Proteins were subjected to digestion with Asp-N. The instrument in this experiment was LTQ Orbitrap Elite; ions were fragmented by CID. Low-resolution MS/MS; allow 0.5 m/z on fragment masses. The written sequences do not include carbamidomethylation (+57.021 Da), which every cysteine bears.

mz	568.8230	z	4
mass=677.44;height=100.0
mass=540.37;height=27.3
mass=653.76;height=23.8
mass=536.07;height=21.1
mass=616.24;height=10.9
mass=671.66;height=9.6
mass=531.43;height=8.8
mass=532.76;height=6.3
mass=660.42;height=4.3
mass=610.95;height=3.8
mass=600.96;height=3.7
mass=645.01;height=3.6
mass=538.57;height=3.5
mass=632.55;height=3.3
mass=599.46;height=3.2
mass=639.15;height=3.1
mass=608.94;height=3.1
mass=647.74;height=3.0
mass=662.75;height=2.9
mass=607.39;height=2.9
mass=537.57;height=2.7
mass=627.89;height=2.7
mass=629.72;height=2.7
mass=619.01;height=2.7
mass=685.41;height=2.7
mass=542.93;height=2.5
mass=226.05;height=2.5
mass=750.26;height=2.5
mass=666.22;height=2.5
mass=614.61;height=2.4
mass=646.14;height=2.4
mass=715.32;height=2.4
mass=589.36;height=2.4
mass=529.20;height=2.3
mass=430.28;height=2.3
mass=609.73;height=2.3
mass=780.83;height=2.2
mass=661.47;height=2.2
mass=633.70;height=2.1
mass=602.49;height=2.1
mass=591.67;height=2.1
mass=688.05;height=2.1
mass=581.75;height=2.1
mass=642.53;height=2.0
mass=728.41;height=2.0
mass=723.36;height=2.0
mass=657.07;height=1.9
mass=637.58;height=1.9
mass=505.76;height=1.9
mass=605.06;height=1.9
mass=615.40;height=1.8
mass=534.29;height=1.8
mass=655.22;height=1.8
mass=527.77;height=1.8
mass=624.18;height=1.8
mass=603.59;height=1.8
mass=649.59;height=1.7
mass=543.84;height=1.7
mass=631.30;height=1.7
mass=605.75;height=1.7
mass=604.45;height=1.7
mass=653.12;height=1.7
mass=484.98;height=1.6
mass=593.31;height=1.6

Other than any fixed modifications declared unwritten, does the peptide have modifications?
None.

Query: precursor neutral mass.
(m/z − 1.00728) × 4 = 2271.263 Da.

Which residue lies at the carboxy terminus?
Arginine, R.

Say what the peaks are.
430.28 → y_4
531.43 → y_5 +T
660.42 → y_6 +E
688.05 → y_12²⁺
653.76 → y_16³⁺
677.44 → y_17³⁺ +A
661.47 → y_6 M+1

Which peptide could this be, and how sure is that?
DKAIKRWTIRNMVETAAIR (99%)